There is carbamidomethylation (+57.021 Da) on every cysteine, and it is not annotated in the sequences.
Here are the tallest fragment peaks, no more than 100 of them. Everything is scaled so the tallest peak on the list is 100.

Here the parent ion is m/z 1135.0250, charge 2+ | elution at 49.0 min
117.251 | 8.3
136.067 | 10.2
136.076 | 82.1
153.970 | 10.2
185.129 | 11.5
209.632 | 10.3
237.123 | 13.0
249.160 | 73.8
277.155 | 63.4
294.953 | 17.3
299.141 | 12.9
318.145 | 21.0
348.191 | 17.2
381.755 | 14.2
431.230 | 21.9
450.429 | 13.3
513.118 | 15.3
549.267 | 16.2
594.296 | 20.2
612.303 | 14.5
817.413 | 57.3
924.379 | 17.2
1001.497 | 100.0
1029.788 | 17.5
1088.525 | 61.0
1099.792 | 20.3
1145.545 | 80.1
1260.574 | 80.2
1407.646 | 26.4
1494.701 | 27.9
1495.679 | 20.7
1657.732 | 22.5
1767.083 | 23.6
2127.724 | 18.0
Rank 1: YLATYYSFDGSPSPEAEMLK
Est. probability: 0.99
Chemical formula: C104H149N21O34S
Calculated mass: 2268.0297 Da
Mass error: +2.6 ppm
Bond coverage: 9 of 19
Organism: Homo sapiens
Stretches of unproven order: Y1-L2, T4-Y5, Y6-S7, P12-S13, P14-K20
Peak labels: {"136.076": "imm. Y", "185.129": "int. LA", "249.160": "a2", "277.155": "b2", "348.191": "b3", "431.230": "b4-H2O", "594.296": "b5-H2O", "612.303": "b5", "817.413": "y7", "1001.497": "y9", "1088.525": "y10", "1145.545": "y11", "1260.574": "y12", "1407.646": "y13", "1657.732": "y15"}

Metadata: The specimen is from Homo sapiens. Method used for fragmentation: HCD.